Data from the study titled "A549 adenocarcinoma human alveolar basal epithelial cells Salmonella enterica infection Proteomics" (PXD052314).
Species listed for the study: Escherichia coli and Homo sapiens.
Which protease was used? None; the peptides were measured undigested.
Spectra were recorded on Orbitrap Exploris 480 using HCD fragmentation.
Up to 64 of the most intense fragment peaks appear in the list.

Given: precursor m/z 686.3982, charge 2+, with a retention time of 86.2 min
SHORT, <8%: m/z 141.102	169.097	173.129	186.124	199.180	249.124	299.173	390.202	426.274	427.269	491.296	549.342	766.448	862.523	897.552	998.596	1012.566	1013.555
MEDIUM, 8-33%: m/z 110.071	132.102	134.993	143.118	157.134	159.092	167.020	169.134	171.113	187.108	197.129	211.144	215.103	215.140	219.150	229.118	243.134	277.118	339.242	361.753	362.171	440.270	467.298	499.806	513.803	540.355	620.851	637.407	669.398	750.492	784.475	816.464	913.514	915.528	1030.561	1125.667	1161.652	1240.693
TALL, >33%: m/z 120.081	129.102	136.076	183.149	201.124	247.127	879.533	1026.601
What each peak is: 120.081 F immonium, 132.102 y1, 143.118 int(GL-CO), 171.113 int(GL), 183.149 a2, 187.108 int(VD-CO), 211.144 b2, 215.103 int(VD), 215.140 int(LE-CO), 229.118 y2-H2O, 243.134 int(LE), 247.127 y2, 249.124 int(EF-CO), 277.118 int(EF), 299.173 int(QGL), 339.242 b3, 362.171 int(FVD), 390.202 int(LEF), 427.269 int(IKQG), 440.270 b8++, 467.298 b4, 513.803 b9++, 620.851 b11++, 637.407 b6, 750.492 b7, 879.533 b8, 1026.601 b9, 1125.667 b10, 1161.652 y10, 1240.693 b11
Call: PIKQGLLEFVDI
Confidence: 99%
PTMs: none | Precursor error: +0.7 ppm | Bonds covered: 9 of 11 | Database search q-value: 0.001 | Protein: Glutaredoxin-1 (GLRX, P35754) | Protein positions: 37-48 | Taxon: Homo sapiens | Stretches of unproven order: P1-I2, G5-L6